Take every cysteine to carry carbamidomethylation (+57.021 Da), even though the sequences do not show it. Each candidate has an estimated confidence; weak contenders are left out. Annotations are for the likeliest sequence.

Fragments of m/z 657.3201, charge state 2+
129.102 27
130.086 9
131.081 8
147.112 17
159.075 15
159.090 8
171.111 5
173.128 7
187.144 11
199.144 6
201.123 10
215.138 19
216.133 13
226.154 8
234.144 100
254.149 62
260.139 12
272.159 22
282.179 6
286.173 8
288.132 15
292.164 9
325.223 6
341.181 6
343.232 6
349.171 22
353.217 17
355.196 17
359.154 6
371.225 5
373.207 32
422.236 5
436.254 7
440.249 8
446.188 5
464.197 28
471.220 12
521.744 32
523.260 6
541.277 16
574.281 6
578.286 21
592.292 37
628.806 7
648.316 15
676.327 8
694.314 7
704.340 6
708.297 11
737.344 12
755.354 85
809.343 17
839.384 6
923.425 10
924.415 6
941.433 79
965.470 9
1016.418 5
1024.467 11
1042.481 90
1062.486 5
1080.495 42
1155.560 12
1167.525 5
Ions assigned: 129.10 (y1-H2O), 130.09 (y1-NH3), 131.08 (a2), 147.11 (y1), 159.08 (b2), 159.09 (imm W), 187.14 (internal TI-CO), 215.14 (internal TI), 216.13 (y2-H2O), 234.14 (y2), 254.15 (b3-H2O), 260.14 (internal TW-CO), 272.16 (b3), 288.13 (internal TW), 292.16 (internal YK), 349.17 (y3), 355.20 (b4-H2O), 359.15 (internal KDD), 373.21 (b4), 446.19 (y4-H2O), 464.20 (y4), 471.22 (y7²⁺), 521.74 (y8²⁺), 541.28 (b5-H2O), 574.28 (y5-H2O), 578.29 (y9²⁺), 592.29 (y5), 628.81 (y10²⁺), 648.32 (parent-H2O²⁺), 704.34 (b6-H2O), 737.34 (y6-H2O), 755.35 (y6), 923.43 (y7-H2O), 924.42 (y7-NH3), 941.43 (y7), 965.47 (b8), 1024.47 (y8-H2O), 1042.48 (y8), 1062.49 (b9-H2O), 1080.50 (b9), 1155.56 (y9), 1167.53 (b10)
Ranked matches:
* GTITWYKDDSK	firm, 99%
Formula: C59H88N14O20
Precursor mass error: -3.3 ppm
Bonds covered: 10 of 10
Protein match: Interleukin-1 receptor type 1 (IL1R1, P14778)
Protein positions: 53-63
Measured neutral mass: 1312.626 Da

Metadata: Species: Homo sapiens. enzyme=trypsin. Fragmentation technique: HCD.